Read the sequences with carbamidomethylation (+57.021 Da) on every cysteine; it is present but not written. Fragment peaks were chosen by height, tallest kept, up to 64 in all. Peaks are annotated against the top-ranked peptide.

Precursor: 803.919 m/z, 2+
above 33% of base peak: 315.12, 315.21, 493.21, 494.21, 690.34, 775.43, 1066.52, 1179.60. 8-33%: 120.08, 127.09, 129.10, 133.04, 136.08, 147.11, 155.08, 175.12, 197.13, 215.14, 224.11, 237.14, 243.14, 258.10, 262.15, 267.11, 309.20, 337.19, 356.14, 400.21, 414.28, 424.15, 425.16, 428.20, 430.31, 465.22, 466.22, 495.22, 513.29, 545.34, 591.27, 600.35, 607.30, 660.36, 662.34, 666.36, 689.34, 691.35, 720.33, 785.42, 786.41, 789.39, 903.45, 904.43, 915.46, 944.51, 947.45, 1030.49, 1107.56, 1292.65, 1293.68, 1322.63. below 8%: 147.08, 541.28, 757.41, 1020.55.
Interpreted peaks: 147.11 (y1 +K) | 315.21 (y3 +PA) | 414.28 (y4 +V) | 600.35 (y5 +W) | 1020.55 (y9) | 1107.56 (y10 +S) | 243.14 (b2 +IE) | 1292.65 (b11) | 129.10 (y1-H2O) | 215.14 (a2) | 136.08 (imm. Y)
Putative IDs:
* IEEQSGSYIWVPAK (fair)
Observed mass: 1605.823 Da

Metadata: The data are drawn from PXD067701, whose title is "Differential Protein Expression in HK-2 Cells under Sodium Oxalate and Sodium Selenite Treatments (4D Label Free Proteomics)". Biological source: Homo sapiens. Sample details: strain: HK-2; material: cells; treatment: sodium oxalate. Digested with trypsin. Spectra were recorded on Q Exactive using HCD fragmentation.